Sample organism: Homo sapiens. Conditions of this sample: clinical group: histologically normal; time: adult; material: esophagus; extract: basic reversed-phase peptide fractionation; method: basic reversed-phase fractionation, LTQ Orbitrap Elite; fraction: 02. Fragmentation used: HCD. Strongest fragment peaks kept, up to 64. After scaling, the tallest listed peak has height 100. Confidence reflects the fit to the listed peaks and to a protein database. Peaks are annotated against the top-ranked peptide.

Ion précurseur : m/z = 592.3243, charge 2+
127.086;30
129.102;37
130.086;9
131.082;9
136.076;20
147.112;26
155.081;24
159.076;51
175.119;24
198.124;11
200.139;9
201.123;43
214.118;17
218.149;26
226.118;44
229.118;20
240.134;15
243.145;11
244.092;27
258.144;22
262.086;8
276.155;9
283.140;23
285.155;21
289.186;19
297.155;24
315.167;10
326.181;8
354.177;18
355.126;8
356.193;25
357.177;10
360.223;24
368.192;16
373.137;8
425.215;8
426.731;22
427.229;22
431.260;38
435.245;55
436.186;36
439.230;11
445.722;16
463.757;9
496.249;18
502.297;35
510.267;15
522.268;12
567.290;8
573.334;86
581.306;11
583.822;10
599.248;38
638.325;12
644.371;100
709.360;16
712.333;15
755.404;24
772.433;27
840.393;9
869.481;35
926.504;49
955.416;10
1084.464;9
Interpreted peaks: 147.11 = y1 +K; 218.15 = y2 +A; 289.19 = y3 +A; 360.22 = y4 +A; 431.26 = y5 +A; 502.30 = y6 +A; 573.33 = y7 +A; 644.37 = y8 +A; 772.43 = y9 +Q; 869.48 = y10 +P; 435.25 = y10(2+); 926.50 = y11 +G; 463.76 = y11(2+); 159.08 = b2 +TG; 258.14 = b3 +V; 315.17 = b4 +G; 129.10 = y1-18; 130.09 = y1-17; 200.14 = y2-18; 201.12 = y2-17; 755.40 = y9-17; 426.73 = y10-17(2+); 240.13 = b3-18; 297.16 = b4-18; 522.27 = b6-18; 131.08 = a2; 127.09 = int GP-28; 155.08 = int GP; 198.12 = int PQ-28; 214.12 = int GVG; 226.12 = int PQ; 283.14 = int GPQ; 285.16 = int AAAA; 354.18 = int GPQA; 368.19 = int PQAA; 439.23 = int PQAAA; 510.27 = int PQAAAA; 427.23 = y10-17(2+) iso1
Peptide matches:
- TGVGPQAAAAAAAK (very high, 99%)
Molecular formula: C50H86N16O17; Monoisotopic mass: 1182.6357 Da; Matched intensity: 73%; Bond coverage: 12 of 13; Source protein: Elastin (ELN, P15502); Residues: 248-261; Precursor neutral mass: 1182.634 Da; Order taken from the database: T1-G2